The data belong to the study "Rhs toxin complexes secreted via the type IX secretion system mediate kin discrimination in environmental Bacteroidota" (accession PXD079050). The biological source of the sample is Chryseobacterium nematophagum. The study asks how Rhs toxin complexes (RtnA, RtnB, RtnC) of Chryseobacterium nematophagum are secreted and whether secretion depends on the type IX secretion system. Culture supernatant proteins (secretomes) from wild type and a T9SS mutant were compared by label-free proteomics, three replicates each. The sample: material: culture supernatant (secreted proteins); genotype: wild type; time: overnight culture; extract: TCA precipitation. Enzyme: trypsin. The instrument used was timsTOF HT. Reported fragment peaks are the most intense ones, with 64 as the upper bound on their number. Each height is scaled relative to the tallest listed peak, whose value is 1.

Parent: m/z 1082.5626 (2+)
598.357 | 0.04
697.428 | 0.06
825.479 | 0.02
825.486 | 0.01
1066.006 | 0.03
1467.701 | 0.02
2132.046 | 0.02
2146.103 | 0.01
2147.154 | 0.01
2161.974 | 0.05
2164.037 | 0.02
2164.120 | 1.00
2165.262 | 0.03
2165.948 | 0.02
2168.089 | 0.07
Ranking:
1. GKDVVVVGAGDTAAEEATYLAK: uncertain
Precursor neutral mass: 2163.111 Da
Ion assignments:
ion	m/z
prec	2164.120
b(7)	697.428
b(6)	598.357
b(9)	825.479
y(15)	1467.701